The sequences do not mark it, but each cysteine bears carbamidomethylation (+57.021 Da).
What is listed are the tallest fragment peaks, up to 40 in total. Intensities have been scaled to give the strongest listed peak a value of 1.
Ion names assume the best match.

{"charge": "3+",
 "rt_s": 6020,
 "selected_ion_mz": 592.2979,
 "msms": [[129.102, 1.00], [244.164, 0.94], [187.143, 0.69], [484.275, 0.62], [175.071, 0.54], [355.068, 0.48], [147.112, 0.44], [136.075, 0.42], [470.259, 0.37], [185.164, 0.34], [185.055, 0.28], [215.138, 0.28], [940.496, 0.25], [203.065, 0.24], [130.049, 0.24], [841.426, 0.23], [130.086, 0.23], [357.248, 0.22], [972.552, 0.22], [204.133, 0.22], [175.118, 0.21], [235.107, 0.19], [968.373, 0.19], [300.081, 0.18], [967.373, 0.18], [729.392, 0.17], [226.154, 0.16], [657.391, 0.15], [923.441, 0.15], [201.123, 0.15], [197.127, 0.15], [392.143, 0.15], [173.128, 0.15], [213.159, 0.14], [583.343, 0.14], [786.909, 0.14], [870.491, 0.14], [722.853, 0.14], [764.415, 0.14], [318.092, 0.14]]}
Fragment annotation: y1 +K 147.112; y2 +P 244.164; y4 +PE 470.259; y5 +L 583.343; y7 +EE 841.426; y8 +V 940.496; y12++ 729.392; y13++ +D 786.909; b2 +DS 203.065; b3 +D 318.092; y1-H2O 129.102; y1-NH3 130.086; y2-H2O 226.154; b2-H2O 185.055; b3-H2O 300.081; a2 175.071; int DFE 392.143
Ranked matches:
1) DSDFELKVEELPEPK (0.99)
PTMs: none | Elemental formula: C79H123N17O29 | Monoisotopic mass: 1773.8673 Da | Error: +2.6 ppm | Matched intensity: 49% | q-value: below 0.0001 | Protein: Prostaglandin reductase 1 (PTGR1, A0A671UGX6) | Protein's organism: Sparus aurata | Observed mass: 1773.872 Da | Residues whose order the peaks leave open: D1-S2, F4-K7, P12-E13

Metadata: Taxon: Sparus aurata. The protease here was trypsin. The mass spectrometer used for acquisition was Q Exactive.